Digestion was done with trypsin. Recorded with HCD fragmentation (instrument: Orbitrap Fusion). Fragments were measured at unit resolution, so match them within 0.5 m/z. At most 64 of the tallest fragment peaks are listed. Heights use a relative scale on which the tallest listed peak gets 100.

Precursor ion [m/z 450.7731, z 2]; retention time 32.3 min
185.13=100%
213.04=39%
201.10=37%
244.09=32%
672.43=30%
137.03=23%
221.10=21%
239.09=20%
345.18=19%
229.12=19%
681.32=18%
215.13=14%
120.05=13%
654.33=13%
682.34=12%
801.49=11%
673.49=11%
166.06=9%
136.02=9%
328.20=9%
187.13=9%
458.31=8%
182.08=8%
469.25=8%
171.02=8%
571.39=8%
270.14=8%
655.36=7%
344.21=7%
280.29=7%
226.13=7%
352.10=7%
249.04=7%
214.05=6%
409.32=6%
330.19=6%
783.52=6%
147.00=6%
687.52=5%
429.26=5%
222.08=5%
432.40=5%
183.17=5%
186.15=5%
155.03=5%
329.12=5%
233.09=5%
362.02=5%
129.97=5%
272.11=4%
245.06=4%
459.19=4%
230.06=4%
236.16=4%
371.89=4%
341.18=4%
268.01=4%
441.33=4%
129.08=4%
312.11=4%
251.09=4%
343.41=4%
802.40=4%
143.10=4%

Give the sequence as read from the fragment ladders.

The neutral mass is 899.532 Da for the 2+ precursor at m/z 450.7731.

y series, C-terminal end first, starting from the mass of water plus a proton (19.018):
y2 244.09: +225.07 = a gap, perhaps K/Q + P
y3 345.18: +101.09 = T
y4 458.31: +113.13 = L/I
y5 571.39: +113.08 = L/I
y6 672.43: +101.04 = T
y7 801.49: +129.06 = E
Mass difference, last y ion to MH+: 99.05 = V

b series, reading in from the N-terminus, initial value a proton (1.007):
b2 229.12: +228.11 = a gap, perhaps D + L/I, or E + V, or M + P, or N + N
b3 330.19: +101.07 = T

These singly charged ions give only part of the sequence: VETLLT[225.07 Da]. Any L could be I.

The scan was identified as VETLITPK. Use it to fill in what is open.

PK accounts for the 225.07 gap (calc. 225.148).
Total: 899.533 Da calculated, 899.532 Da from the precursor.

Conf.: 99%
Peak annotations: 129.08 (y1-H2O), 201.10 (a2), 226.13 (y2-H2O), 229.12 (b2), 244.09 (y2), 312.11 (b3-H2O), 328.20 (y3-NH3), 330.19 (b3), 345.18 (y3), 441.33 (y4-NH3), 458.31 (y4), 571.39 (y5), 654.33 (y6-H2O), 672.43 (y6), 673.49 (y6 M+1), 783.52 (y7-H2O), 801.49 (y7), 802.40 (y7 M+1)